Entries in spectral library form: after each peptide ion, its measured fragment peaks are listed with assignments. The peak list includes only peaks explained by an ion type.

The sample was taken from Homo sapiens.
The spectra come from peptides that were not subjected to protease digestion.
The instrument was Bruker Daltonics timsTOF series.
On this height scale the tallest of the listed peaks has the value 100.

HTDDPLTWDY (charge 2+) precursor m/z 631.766
239.110 2 b2
279.094 2 y2-H2O
288.130 8 int(TW)
297.103 13 y2
302.108 13 int(WD)
390.671 2 b7^2+
403.157 14 int(TWD)
451.152 9 b4-H2O
469.162 41 b4
483.184 18 y3
538.219 2 a5
541.233 2 b9^2+
548.209 2 b5-H2O
566.218 23 b5
584.227 7 y4
613.290 3 int(PLTWD)
623.255 2 parent-NH3^2+
651.306 21 a6
661.287 16 b6-H2O
679.299 100 b6
752.349 10 a7
762.340 95 b7-H2O
780.347 97 b7
794.369 4 y6
938.420 11 a8
948.416 27 b8-H2O
966.425 52 b8
1063.441 12 b9-H2O
1081.454 62 b9
Posterior probability: 99%

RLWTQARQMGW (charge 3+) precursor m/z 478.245
472.237 2 parent-H2O^3+
529.315 1 a4
539.307 6 b4-H2O
557.318 7 b4
577.299 2 b9-H2O^2+
577.792 5 b9-NH3^2+
606.310 8 b10-NH3^2+
606.803 1 b10-NH3^2+ M+1
657.386 2 a5
677.309 4 y5
685.373 2 b5
731.322 1 y6-NH3
748.352 16 y6
876.415 4 y7
912.523 12 b7
1022.547 2 b8-H2O
1023.538 3 b8-NH3
1040.560 23 b8
1143.610 37 a9
1171.606 32 b9
1200.631 26 a10
1228.628 100 b10
Posterior probability: 99%

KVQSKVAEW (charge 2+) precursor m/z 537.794
316.125 4 y2-H2O
443.255 5 b4
528.787 5 parent-H2O^2+
571.350 9 b5
632.333 4 y5
652.411 4 b6-H2O
670.419 7 b6
713.453 2 a7
719.365 10 y6
741.457 10 b7
829.416 4 y7-H2O
842.492 3 a8
847.424 24 y7
870.498 18 b8
946.491 19 y8
1074.582 100 parent
Posterior probability: 99%

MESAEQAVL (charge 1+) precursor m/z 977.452
401.146 7 b4-H2O
416.172 10 int(SAEQ)
530.188 10 b5-H2O
548.197 16 b5
658.246 8 b6-H2O
676.253 27 b6
699.359 13 y7-H2O
729.280 20 b7-H2O
747.294 100 b7
828.349 16 b8-H2O
846.358 41 b8
Posterior probability: 99%

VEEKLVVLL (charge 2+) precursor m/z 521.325
245.184 4 y2
358.156 3 b3
399.243 3 b7^2+
470.290 6 int(EKLV)
486.257 6 b4
571.342 3 a5
581.329 19 b5-H2O
599.336 43 b5
670.405 4 a6
680.393 12 b6-H2O
698.401 100 b6
769.472 6 a7
779.459 9 b7-H2O
797.473 82 b7
813.542 10 y7
910.546 17 b8
942.591 3 y8
Posterior probability: 98%